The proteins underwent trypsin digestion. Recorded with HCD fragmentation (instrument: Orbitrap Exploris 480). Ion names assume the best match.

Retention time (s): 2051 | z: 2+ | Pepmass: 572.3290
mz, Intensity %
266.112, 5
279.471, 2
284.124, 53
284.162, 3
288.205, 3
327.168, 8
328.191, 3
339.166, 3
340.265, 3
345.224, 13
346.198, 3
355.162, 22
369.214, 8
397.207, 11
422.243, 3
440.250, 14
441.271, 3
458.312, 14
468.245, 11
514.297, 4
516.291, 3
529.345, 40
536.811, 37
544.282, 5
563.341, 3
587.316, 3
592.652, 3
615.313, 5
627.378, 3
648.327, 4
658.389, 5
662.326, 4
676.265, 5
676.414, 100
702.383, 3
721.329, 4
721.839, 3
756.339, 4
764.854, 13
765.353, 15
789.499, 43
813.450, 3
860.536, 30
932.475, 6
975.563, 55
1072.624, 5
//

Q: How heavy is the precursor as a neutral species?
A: 1142.643 Da. Working: subtract the proton mass 1.00728 from the m/z, then multiply by 2.

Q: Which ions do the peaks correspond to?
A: 288.205 y2+ +LR, 345.224 y3+ +G, 458.312 y4+ +L, 529.345 y5+ +A, 676.414 y6+ +F, 789.499 y7+ +L, 860.536 y8+ +A, 975.563 y9+ +D, 1072.624 y10+ +P, 536.811 y10++, 284.124 b3+ +APD, 355.162 b4+ +A, 468.245 b5+ +L, 615.313 b6+ +F, 266.112 b3-H2O+, 327.168 a4+, 440.250 a5+, 587.316 a6+, 397.207 internal-PDAL

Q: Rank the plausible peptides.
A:
- APDALFALGLR - 99%

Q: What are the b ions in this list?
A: b3, b4, b5 and b6.

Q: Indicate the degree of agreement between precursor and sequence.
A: Taking 572.3297 as the calculated m/z, the error equals -1.2 ppm.

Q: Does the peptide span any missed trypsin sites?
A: No missed cleavages.